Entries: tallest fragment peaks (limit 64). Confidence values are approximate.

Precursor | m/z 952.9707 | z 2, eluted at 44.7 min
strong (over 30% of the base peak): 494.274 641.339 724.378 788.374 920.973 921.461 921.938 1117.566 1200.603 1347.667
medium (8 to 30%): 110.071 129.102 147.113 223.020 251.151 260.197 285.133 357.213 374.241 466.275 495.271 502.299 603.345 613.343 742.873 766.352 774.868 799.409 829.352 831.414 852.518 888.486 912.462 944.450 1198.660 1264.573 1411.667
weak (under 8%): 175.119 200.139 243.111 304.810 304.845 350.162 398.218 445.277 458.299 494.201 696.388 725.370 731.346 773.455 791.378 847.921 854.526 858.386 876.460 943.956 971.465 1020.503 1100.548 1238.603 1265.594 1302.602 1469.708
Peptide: KDIHFM[+15.9949]PC[+57.0215]SGLTGANLK (prob. 75%); or KDIHFM[+15.9949]PC[+57.0215]SGLTGANIK (prob. 25%)
These differ only by I and L, which have the same mass.
Measured neutral mass: 1903.927 Da
Matched peaks under the best match:
  1117.566 y11
  920.973 p-CH4SO++
  494.274 b4
  1200.603 y12-CH4SO
  724.378 b6-CH4SO
  641.339 b5
  1347.667 y13-CH4SO
  788.374 b6
  374.241 y3
  129.102 y1-H2O
  260.197 y2
  147.113 y1
  1411.667 y13
  357.213 b3
  603.345 y6
  831.414 y15++
  251.151 int(IH)
  502.299 y5
  944.450 p-NH3++
  613.343 a5
  766.352 b14++
  466.275 a4
  110.071 H immonium
  774.868 y14++
  799.409 y15-CH4SO++
  285.133 int(HF)
  742.873 y14-CH4SO++
  1100.548 y11-NH3
  1302.602 b11
  398.218 int(IHF)
  1238.603 b11-CH4SO
  1020.503 y10
  943.956 p-H2O++
  445.277 y4
  773.455 y8

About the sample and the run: This sample is of Homo sapiens origin. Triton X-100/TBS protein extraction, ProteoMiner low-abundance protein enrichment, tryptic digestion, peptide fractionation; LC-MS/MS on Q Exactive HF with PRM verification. Sample details: material: liver tissue; method: LC-MS/MS, Q Exactive HF. The sample was digested using trypsin. Method used for fragmentation: HCD.